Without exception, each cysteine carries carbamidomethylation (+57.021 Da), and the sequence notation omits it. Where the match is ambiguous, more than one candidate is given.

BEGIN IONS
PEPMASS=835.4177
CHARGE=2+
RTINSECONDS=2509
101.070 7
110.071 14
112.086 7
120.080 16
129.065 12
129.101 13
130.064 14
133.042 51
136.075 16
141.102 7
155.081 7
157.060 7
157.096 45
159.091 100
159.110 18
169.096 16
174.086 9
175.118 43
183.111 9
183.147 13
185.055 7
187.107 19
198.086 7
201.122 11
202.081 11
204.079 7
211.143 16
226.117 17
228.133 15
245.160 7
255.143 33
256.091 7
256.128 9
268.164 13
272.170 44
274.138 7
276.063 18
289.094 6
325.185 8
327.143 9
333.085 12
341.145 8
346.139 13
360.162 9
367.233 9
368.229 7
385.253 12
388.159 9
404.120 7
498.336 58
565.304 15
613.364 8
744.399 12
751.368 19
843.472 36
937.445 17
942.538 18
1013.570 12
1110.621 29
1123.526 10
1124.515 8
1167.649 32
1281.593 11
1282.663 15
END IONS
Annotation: {"y1 +R": 175.118, "y2 +P": 272.170, "y3 +L": 385.253, "y4 +L": 498.336, "y5 +D": 613.364, "y6 +M": 744.399, "y7 +V": 843.472, "y8 +V": 942.538, "y9 +A": 1013.570, "y10 +P": 1110.621, "y11 +G": 1167.649, "y12 +D": 1282.663, "b2 +VG": 157.096, "b3 +A": 228.133, "b4 +C": 388.159, "y2-NH3": 255.143, "y3-NH3": 368.229, "a2": 129.101, "int. GA-CO": 101.070, "int. GA": 129.065, "int. PA-CO": 141.102, "int. GP": 155.081, "int. PA": 169.096, "int. LP-CO": 183.147, "int. LP": 211.143, "int. GPA": 226.117, "int. PAV": 268.164, "int. CD": 276.063, "int. GAC": 289.094, "int. GPAV": 325.185, "int. CDG": 333.085, "int. DGPA": 341.145, "int. VMD": 346.139, "int. PAVV": 367.233, "int. GACD": 404.120, "imm(R-NH3)": 112.086, "imm(C(cam))": 133.042}
Assignment: VGACDGPAVVMDLLPR [99%]
Mods: only the fixed ones
Formula: C71H120N20O22S2
Calculated monoisotopic mass: 1668.8327 Da
Intensity explained: 64%
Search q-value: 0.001
Source protein: Formiminoglutamase (CLF_106198, G7YES7)
Organism: Clonorchis sinensis
Observed mass: 1668.821 Da

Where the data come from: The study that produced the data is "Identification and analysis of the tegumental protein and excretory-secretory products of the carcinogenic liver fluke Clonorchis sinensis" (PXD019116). Species in the dataset: Rattus norvegicus and Clonorchis sinensis. Sample details: time: adult stage. Protease used: trypsin. MS used: LTQ Orbitrap Elite.